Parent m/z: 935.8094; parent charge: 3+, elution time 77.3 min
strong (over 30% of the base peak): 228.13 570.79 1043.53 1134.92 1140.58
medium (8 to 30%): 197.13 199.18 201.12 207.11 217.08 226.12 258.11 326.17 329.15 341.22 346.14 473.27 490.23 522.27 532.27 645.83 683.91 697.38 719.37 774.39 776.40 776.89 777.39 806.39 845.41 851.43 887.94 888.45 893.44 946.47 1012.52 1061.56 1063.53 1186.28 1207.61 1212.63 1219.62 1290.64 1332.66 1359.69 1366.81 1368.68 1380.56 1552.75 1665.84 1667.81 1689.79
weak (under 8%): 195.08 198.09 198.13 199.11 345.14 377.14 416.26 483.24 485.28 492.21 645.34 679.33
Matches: {"GIDFHHVSAVLNFDLPPTAEAYVHR": "confident"}
Theoretical neutral mass: 2804.4034 Da
Explained intensity: 54%
Cleavages seen: 12 of 24
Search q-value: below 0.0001
Species: Mus musculus
Observed mass: 2804.406 Da
Identified fragments:
internal PT 199.11
internal LN 228.13
internal DLP 326.17
internal NFD 377.14
internal LNFD 490.23
y9++ 522.27
b10++ 532.27
y10++ 570.79
y5+ 645.34
b12++ 645.83
b13++ 719.37
y6+ 774.39
b14++ 776.89
b14++ 13C 777.39
b7+ 806.39
y7+ 845.41
b8+ 893.44
y8+ 946.47
y9+ 1043.53
b10+ 1063.53
y10+ 1140.58
b12+ 1290.64
y12+ 1368.68
b14+ 1552.75
b15+ 1665.84

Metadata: The sample comes from Mus musculus. The sample: material: nuclear extract; extract: GFP-trap immunoprecipitate. Proteins were cut into peptides with trypsin. Instrument: Q Exactive HF-X; fragmentation: HCD.